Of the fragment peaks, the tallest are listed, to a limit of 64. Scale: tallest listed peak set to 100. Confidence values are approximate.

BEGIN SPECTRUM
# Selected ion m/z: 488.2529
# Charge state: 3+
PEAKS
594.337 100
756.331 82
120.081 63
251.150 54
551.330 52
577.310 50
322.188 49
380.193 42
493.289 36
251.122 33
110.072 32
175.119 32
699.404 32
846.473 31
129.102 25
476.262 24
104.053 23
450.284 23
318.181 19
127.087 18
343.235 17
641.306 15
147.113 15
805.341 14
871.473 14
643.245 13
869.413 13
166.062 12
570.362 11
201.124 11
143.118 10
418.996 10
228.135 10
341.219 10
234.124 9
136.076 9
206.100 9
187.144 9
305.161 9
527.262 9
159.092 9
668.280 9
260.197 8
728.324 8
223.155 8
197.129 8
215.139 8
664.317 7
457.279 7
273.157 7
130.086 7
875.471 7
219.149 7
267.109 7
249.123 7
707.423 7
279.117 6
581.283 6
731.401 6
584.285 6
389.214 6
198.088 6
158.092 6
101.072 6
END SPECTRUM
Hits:
1. LHEFGGDITK[+43.0058]FR (confidence 0.90)
Mods: carbamylation on K10 | Molecular formula: C66H99N19O19 | Monoisotopic mass: 1461.7365 Da | Backbone bonds with an ion: 10 of 11 | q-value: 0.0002 | Precursor neutral mass: 1461.737 Da
Marked peaks: 594.337: y4, 756.331: b7, 120.081: imm. F, 251.150: b2, 577.310: y4-NH3, 322.188: y2, 380.193: b3, 493.289: y3, 110.072: imm. H, 175.119: y1, 476.262: y3-NH3, 641.306: b6, 869.413: b8, 187.144: internal-IT-CO, 305.161: y2-NH3, 527.262: b4, 223.155: a2, 197.129: internal-IT-H2O, 215.139: internal-IT, 273.157: internal-TK[+43.0058], 267.109: internal-HE, 707.423: y5, 584.285: b5, 158.092: y1-NH3

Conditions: organism=Enterobacter cloacae. The sample: strain: ATCC 23355; material: cell lysate; extract: streptavidin enrichment of click-labelled proteins. Digestion protease: trypsin. Mass spectrometer: Q Exactive Plus. Multiply charged fragments may be listed at their singly charged m/z, since the data were charge-deconvoluted.